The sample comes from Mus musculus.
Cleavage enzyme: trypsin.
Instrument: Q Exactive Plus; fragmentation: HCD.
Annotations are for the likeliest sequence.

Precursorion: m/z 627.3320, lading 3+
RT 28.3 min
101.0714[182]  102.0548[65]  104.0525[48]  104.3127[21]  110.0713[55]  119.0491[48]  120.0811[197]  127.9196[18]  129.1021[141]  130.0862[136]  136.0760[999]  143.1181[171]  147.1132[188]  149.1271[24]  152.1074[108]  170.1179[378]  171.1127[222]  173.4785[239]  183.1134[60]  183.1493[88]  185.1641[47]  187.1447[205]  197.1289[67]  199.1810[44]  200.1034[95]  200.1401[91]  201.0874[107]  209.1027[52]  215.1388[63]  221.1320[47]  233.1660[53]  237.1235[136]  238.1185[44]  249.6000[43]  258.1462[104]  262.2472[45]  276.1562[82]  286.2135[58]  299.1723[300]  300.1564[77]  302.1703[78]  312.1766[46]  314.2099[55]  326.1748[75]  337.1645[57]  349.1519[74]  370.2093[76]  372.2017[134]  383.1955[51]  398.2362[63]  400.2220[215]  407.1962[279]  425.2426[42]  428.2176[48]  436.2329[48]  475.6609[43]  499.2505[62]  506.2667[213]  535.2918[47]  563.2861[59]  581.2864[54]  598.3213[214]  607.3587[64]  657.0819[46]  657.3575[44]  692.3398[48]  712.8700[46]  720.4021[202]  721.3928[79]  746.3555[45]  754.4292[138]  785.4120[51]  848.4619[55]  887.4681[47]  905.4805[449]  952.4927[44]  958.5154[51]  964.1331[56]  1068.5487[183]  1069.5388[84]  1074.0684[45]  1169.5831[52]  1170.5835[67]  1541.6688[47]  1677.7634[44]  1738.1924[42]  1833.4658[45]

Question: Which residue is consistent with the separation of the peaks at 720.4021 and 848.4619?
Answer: The spacing comes out at 128.0598. That corresponds to glutamine (Q), residue mass 128.0586.

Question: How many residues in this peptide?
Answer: Residues: 16.

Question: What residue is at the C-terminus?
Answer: Lysine, symbol K.

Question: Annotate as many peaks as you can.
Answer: 147.1132 (y1 +K), 276.1562 (y2 +E), 407.1962 (y3 +M), 506.2667 (y4 +V), 720.4021 (y5 +K[hydroxyisobutyryl]), 848.4619 (y6 +Q), 905.4805 (y7 +G), 1068.5487 (y8 +Y), 1169.5831 (y9 +T), 171.1127 (b2 +VA), 299.1723 (b3 +Q), 398.2362 (b4 +V), 598.3213 (b6 +AE), 129.1021 (y1-H2O), 130.0862 (y1-NH3), 258.1462 (y2-H2O), 887.4681 (y7-H2O), 581.2864 (b6-NH3), 143.1181 (a2), 187.1447 (internal IT-CO), 197.1289 (internal IT-H2O), 200.1034 (internal AQ), 201.0874 (internal AE), 215.1388 (internal IT), 286.2135 (internal K[hydroxyisobutyryl]V-CO), 300.1564 (internal VAE), 314.2099 (internal K[hydroxyisobutyryl]V), 349.1519 (internal YGQ), 370.2093 (internal AQVA), 400.2220 (internal GQK[hydroxyisobutyryl]), 428.2176 (internal QVAE), 563.2861 (internal YGQK[hydroxyisobutyryl]), 101.0714 (immonium Q), 102.0548 (immonium E), 104.0525 (immonium M), 136.0760 (immonium Y), 1170.5835 (y9 13C)

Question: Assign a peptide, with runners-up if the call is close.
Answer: VAQVAEITYGQK[hydroxyisobutyryl]VMEK - highly likely, 90%

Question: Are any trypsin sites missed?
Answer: No.

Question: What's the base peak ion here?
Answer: m/z 136.0760 is due to immonium Y, that is, the immonium ion of tyrosine.

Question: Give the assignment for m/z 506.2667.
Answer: The annotation at m/z 506.2667 is y4, which stands for the last 4 residues (VMEK), charge 1+.